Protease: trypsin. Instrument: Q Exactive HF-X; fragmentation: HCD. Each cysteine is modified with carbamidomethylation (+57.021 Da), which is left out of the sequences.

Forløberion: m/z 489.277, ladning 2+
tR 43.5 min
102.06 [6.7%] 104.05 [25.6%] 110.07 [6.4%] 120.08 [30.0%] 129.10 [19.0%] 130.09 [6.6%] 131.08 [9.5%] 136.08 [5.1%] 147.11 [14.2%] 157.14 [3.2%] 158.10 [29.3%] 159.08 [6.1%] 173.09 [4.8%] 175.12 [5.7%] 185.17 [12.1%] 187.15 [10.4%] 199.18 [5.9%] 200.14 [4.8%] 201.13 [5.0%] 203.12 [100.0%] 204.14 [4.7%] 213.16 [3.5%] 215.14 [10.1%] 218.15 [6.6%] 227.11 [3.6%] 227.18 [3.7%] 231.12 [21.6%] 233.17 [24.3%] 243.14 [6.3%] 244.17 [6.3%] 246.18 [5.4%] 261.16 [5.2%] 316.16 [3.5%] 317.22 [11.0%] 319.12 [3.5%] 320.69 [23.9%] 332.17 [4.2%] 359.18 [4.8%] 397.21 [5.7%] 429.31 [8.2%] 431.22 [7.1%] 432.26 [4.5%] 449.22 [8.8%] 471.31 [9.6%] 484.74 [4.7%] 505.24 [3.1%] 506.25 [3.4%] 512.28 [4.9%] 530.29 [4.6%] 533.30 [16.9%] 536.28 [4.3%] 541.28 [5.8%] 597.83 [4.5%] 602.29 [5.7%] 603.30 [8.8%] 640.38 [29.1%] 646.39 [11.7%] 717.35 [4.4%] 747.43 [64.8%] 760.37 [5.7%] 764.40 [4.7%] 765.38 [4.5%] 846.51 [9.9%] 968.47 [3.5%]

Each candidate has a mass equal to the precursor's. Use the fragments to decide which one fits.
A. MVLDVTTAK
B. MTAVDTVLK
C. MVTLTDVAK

Choose C, MVTLTDVAK.

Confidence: confident
Peaks accounted for:
imm M: 104.05
y1-H2O: 129.10
y1-NH3: 130.09
y1: 147.11
internal TL-CO: 187.15
y2-H2O: 200.14
y2-NH3: 201.13
a2: 203.12
internal TL: 215.14
y2: 218.15
b2: 231.12
internal TDV: 316.16
y3: 317.22
b3: 332.17
internal TLTD: 431.22
y4: 432.26
y5: 533.30
y6: 646.39
y7: 747.43
y8: 846.51